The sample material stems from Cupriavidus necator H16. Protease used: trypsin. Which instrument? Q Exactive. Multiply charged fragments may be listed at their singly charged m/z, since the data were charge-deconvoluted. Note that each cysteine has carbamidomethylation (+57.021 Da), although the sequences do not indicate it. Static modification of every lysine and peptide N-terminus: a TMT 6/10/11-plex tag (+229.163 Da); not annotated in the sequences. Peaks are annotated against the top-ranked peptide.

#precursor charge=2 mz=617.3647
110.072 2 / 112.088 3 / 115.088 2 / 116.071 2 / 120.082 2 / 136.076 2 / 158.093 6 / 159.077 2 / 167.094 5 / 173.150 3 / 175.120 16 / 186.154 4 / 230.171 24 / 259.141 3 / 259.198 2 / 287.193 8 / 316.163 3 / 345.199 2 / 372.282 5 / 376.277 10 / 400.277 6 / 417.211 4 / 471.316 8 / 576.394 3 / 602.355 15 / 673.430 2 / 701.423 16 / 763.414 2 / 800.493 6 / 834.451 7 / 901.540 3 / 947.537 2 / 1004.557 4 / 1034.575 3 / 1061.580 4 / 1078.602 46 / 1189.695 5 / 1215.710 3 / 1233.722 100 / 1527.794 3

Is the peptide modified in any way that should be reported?
None to report.

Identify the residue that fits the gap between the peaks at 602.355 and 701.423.
The match is valine (V): gap 99.068, residue mass 99.068.

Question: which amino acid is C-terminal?
Arginine, symbol R.

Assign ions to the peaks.
y1 +R at 175.120; y7 at 763.414; y8 +A at 834.451; y9 +I at 947.537; b1 +G at 287.193; b2 +I at 400.277; b3 +A at 471.316; b4 +M at 602.355; b5 +V at 701.423; b6 +V at 800.493; b7 +T at 901.540; y1-NH3 at 158.093; y2-NH3 at 259.141; y3-NH3 at 316.163; y4-NH3 at 417.211; a1 at 259.198; a2 at 372.282; a5 at 673.430; parent at 1233.722; imm. R-NH3 at 112.088; cleaved tag at 230.171

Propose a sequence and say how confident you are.
GIAMVVTGTR
ID confidence: 99%
Other possibilities: none in contention